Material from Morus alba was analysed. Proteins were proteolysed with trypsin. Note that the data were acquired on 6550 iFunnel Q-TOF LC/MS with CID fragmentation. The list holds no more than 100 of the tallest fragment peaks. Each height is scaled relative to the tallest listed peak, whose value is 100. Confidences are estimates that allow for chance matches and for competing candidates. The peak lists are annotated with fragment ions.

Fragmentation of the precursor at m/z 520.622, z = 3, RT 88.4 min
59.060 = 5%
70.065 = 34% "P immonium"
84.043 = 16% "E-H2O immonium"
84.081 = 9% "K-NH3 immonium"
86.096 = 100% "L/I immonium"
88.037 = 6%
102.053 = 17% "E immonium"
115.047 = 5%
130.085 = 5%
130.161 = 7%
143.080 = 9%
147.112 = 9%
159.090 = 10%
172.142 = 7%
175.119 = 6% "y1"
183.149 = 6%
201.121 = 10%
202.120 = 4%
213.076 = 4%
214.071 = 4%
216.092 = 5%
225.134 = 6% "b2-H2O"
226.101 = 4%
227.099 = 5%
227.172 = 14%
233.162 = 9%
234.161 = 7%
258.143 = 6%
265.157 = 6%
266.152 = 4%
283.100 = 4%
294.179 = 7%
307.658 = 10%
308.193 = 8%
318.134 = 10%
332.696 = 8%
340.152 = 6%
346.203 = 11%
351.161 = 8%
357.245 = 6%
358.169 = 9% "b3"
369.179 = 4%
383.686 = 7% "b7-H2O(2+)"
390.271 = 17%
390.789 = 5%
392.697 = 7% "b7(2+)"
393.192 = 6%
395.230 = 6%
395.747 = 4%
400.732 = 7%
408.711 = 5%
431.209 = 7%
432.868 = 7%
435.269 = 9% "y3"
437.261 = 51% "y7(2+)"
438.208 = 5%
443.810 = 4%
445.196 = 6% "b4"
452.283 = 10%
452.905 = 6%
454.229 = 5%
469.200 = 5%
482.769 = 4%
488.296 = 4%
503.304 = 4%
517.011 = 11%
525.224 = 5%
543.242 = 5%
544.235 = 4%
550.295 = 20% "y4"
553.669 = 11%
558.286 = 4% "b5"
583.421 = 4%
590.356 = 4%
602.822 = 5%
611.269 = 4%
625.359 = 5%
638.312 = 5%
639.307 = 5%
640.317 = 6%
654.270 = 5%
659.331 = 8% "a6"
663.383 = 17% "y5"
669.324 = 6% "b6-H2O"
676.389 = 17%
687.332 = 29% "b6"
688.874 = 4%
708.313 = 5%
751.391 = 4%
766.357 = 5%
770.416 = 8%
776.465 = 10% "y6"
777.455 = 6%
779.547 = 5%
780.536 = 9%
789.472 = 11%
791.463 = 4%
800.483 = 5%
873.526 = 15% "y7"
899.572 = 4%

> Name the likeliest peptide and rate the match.
NKDSLEPLLDFLR
Conf.: confident

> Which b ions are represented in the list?
b3, b4, b5, b6 and b7.

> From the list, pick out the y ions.
y1, y3, y4, y5, y6 and y7.